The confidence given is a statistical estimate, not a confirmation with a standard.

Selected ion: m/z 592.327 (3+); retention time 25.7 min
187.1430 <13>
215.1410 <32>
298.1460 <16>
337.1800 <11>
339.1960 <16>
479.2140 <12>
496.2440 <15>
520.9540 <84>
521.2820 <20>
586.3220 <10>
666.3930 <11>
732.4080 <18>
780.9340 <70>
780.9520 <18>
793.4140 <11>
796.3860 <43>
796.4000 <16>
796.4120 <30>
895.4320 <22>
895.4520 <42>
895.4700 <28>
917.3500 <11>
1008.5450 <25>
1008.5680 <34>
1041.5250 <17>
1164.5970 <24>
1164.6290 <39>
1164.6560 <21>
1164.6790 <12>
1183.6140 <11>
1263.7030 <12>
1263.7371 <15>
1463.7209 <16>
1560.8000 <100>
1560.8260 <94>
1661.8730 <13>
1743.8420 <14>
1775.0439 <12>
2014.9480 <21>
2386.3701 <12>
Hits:
1. ITPAEVGVLVGKDRSSF - high, 90%
PTMs: none; Formula: C79H131N21O25; Calculated mass: 1773.9625 Da; Share of listed intensity explained: 38%; Cleavages seen: 10 of 16; Organism: Homo sapiens; Measured neutral mass: 1773.959 Da
Peak assignments:
187.1430 <13> "a2"
215.1410 <32> "b2"
298.1460 <16> "?"
337.1800 <11> "?"
339.1960 <16> "?"
479.2140 <12> "?"
496.2440 <15> "y4"
520.9540 <84> "?"
521.2820 <20> "?"
586.3220 <10> "precursor-H2O+++"
666.3930 <11> "?"
732.4080 <18> "y14++"
780.9340 <70> "y15++"
780.9520 <18> "?"
793.4140 <11> "?"
796.3860 <43> "?"
796.4000 <16> "y7"
796.4120 <30> "?"
895.4320 <22> "?"
895.4520 <42> "?"
895.4700 <28> "y8"
917.3500 <11> "?"
1008.5450 <25> "y9"
1008.5680 <34> "?"
1041.5250 <17> "?"
1164.5970 <24> "?"
1164.6290 <39> "y11"
1164.6560 <21> "?"
1164.6790 <12> "b12"
1183.6140 <11> "?"
1263.7030 <12> "y12"
1263.7371 <15> "?"
1463.7209 <16> "?"
1560.8000 <100> "?"
1560.8260 <94> "y15"
1661.8730 <13> "y16"
1743.8420 <14> "?"
1775.0439 <12> "?"
2014.9480 <21> "?"
2386.3701 <12> "?"

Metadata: The material is from Homo sapiens. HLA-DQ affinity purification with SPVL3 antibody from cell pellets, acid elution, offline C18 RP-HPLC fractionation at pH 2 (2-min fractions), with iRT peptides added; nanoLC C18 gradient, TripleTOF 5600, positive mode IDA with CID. Sample details: run type: fraction series; strain: IHW09031; material: HLA-homozygous B lymphoblastoid cells; medium: RPMI with 15% fetal bovine serum and sodium pyruvate; extract: HLA-DQ-bound peptides (SPVL3 antibody affinity eluate); fraction: RP-HPLC fraction 23. The experiment did not involve protease digestion of the sample. MS/MS acquired on TripleTOF 5600.